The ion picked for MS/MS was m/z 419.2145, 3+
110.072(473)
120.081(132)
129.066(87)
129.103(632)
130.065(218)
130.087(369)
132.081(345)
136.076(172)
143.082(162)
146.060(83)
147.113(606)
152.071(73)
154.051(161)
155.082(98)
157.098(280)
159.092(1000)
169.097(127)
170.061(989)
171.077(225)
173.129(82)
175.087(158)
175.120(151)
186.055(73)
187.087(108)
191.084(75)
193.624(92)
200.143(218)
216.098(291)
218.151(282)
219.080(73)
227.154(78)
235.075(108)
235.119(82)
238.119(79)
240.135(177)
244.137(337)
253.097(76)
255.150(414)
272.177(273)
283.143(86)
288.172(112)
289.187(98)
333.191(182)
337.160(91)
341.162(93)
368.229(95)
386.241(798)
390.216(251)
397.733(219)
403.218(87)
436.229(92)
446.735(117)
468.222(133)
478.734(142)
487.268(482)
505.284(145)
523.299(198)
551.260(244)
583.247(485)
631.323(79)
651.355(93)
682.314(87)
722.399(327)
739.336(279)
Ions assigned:
m/z 110.072: immonium H
m/z 129.103: y1-H2O
m/z 130.087: y1-NH3
m/z 147.113: y1
m/z 159.092: immonium W
m/z 193.624: y4^2+
m/z 218.151: y2
m/z 240.135: internal PAA
m/z 272.177: a2
m/z 289.187: y3
m/z 337.160: internal AQH
m/z 368.229: y4-H2O
m/z 386.241: y4
m/z 446.735: y9-CH4SO^2+
m/z 478.734: y9^2+
m/z 523.299: y5
m/z 651.355: y6
m/z 722.399: y7
Interpretation: WLSM(ox)AQHPAAK (99%)
Monoisotopic mass: 1254.6179 Da
Share of listed intensity explained: 41%
Cleavages seen: 8 of 10
Protein match: Phosphoenolpyruvate carboxykinase, cytosolic [GTP] (PCK1, P35558)
Position in protein: 497-507
Organism: Homo sapiens
Measured neutral mass: 1254.622 Da
Stretches of unproven order: W1-L2, S3-M4

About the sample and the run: Source organism: Homo sapiens. Proteins were subjected to digestion with trypsin. Spectra from Q Exactive, fragmentation method HCD.